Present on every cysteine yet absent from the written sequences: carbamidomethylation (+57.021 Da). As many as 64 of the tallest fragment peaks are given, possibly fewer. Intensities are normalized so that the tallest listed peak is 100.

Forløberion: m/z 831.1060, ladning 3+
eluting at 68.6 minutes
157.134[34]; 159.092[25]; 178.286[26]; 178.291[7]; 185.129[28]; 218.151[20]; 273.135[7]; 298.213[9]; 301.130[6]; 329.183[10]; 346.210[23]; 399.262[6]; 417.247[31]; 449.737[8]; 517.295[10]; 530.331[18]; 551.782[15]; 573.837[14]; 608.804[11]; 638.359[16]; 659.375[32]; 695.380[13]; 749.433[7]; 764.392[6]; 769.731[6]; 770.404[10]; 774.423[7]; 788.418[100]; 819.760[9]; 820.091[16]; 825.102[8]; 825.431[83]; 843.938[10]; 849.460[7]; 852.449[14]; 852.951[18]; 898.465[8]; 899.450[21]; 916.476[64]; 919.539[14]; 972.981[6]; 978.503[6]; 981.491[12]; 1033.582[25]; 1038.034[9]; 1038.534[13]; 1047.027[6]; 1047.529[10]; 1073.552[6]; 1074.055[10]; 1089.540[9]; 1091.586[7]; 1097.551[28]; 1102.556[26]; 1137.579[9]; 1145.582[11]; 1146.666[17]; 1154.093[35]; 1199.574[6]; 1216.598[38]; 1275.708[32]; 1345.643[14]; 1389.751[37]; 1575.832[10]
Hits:
1) ALLTNVHGLNLENWQEELAQAK 99%
PTMs: none
Formula: C110H175N31O35
Backbone bonds with an ion: 16 of 21
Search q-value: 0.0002
Observed mass: 2490.296 Da
Peak labels: 218.151 = y2 | 346.210 = y3 | 417.247 = y4 | 530.331 = y5 | 659.375 = y6 | 788.418 = y7 | 916.476 = y8 | 1102.556 = y9 | 551.782 = y9++ | 1216.598 = y10 | 608.804 = y10++ | 1345.643 = y11 | 1047.027 = y18++ | 1097.551 = y19++ | 1154.093 = y20++ | 769.731 = y20+++ | 185.129 = b2 | 298.213 = b3 | 399.262 = b4 | 749.433 = b7 | 919.539 = b9 | 1033.582 = b10 | 517.295 = b10++ | 1146.666 = b11 | 573.837 = b11++ | 1275.708 = b12 | 638.359 = b12++ | 1389.751 = b13 | 695.380 = b13++ | 1575.832 = b14 | 852.449 = b15++ | 981.491 = b17++ | 1038.034 = b18++ | 1073.552 = b19++ | 1137.579 = b20++ | 329.183 = y3-NH3 | 770.404 = y7-H2O | 898.465 = y8-H2O | 899.450 = y8-NH3 | 449.737 = y8-H2O++ | 1199.574 = y10-NH3 | 1145.582 = y20-NH3++ | 843.938 = b15-NH3++ | 972.981 = b17-NH3++ | 157.134 = a2 | 825.102 = prec-H2O+++ | 825.431 = prec-NH3+++ | 273.135 = internal-NW-CO | 301.130 = internal-NW | 159.092 = immonium W | 852.951 = b15++ isotope | 1038.534 = b18++ isotope | 1047.529 = y18++ isotope | 1074.055 = b19++ isotope

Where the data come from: The biological material was derived from Escherichia coli. Sample details: fraction: peptide SEC fraction 7. The enzyme used for digestion was trypsin. Fragment spectra were generated by HCD and measured on Orbitrap Fusion Lumos.